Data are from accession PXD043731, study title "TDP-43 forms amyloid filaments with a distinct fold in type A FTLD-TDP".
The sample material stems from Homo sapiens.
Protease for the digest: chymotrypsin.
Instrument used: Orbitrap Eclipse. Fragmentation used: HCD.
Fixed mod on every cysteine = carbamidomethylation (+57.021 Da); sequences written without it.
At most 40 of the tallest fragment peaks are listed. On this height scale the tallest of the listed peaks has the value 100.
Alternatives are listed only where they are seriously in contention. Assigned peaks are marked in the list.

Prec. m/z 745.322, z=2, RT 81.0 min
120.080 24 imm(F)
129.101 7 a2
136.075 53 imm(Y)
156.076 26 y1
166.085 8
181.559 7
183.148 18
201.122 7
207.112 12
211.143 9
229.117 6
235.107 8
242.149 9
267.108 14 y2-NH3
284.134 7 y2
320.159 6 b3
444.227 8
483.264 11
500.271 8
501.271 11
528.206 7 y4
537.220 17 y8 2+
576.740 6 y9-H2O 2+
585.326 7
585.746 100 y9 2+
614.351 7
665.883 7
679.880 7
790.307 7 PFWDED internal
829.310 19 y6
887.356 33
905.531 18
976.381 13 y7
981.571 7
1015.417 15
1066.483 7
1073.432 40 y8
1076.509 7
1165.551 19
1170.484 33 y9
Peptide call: VGYPPFWDEDQH
Confidence: confident, 99%
PTMs: none; Chemical formula: C70H88N16O21; Calculated monoisotopic mass: 1488.6310 Da; Explained intensity: 60%; Observed mass: 1488.629 Da; Cleavage: one end was not made by the enzyme